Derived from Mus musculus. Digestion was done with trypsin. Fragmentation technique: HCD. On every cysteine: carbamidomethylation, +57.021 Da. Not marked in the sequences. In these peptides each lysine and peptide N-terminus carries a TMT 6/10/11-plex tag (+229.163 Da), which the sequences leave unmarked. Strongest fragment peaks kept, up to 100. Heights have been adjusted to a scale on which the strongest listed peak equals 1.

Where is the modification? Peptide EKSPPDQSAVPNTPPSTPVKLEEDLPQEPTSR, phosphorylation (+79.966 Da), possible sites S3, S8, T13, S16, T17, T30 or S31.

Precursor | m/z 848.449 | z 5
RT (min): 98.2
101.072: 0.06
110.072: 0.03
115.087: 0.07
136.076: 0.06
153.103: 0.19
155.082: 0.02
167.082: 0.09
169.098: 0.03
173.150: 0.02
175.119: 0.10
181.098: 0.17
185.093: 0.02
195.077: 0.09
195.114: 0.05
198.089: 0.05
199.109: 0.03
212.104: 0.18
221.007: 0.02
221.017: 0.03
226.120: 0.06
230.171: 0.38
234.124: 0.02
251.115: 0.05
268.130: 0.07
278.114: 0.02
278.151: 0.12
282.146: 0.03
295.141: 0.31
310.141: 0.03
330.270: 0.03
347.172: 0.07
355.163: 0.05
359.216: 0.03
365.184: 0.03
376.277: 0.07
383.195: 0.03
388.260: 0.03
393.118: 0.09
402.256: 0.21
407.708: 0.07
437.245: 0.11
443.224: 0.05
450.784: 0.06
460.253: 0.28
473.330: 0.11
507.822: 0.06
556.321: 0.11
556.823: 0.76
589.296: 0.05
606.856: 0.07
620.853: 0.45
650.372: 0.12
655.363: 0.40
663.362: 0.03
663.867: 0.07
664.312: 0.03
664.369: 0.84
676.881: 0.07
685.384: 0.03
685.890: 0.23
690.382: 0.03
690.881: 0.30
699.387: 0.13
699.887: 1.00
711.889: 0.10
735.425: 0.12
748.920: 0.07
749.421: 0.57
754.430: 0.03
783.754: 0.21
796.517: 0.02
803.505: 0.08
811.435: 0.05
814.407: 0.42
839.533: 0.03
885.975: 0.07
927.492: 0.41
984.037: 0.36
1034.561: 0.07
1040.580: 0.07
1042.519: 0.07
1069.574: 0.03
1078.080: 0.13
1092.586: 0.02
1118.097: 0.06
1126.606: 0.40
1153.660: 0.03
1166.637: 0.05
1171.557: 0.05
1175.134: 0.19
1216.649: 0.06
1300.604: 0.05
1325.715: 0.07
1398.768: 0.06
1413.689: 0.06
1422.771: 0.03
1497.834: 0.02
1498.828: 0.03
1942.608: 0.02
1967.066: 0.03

Supporting ion data: y19 3+ at 783.754, y18 2+ at 1126.606 and y19 2+ at 1175.134. Fit: T13, not S16. y19 3+ at 783.754, y18 2+ at 1126.606 and y19 2+ at 1175.134 will fit T13 but will not fit T17. Ion evidence (b8 2+ at 664.369, b9 2+ at 699.887 and b10 2+ at 749.421) fits T13, not S8. Result: site T13, EKSPPDQSAVPNT[Phospho]PPSTPVKLEEDLPQEPTSR.

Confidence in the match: secure, 99%
Fragment assignments: 101.072: immonium Q; 167.082: internal-SP-H2O; 175.119: y1; 181.098: internal-TP-H2O; 185.093: internal-SP; 195.114: internal-PP; 199.109: internal-TP; 212.104: internal-PN; 226.120: internal-PQ; 230.171: cleaved tag; 282.146: internal-SPP; 310.141: internal-PPD; 355.163: internal-PQE; 359.216: b1; 383.195: internal-PPST; 393.118: internal-PNT[Phospho]; 402.256: b3 2+; 407.708: y7 2+; 443.224: y4-NH3; 450.784: b4 2+; 460.253: y4; 556.823: b6 2+; 589.296: y5; 620.853: b7 2+; 655.363: b8-H2O 2+; 664.369: b8 2+; 690.881: b9-H2O 2+; 699.887: b9 2+; 749.421: b10 2+; 783.754: y19 3+; 796.517: internal-PVKLE; 803.505: b3; 814.407: y7; 885.975: y13 2+; 927.492: y8; 984.037: y15 2+; 1034.561: y16 2+; 1042.519: y9; 1069.574: y17-NH3 2+; 1078.080: y17 2+; 1118.097: y18-NH3 2+; 1126.606: y18 2+; 1171.557: y10; 1175.134: y19 2+; 1216.649: y20-H3PO4 2+; 1300.604: y11; 1398.768: b9; 1413.689: y12; 1497.834: b10; 1498.828: b10 isotope; 1967.066: y15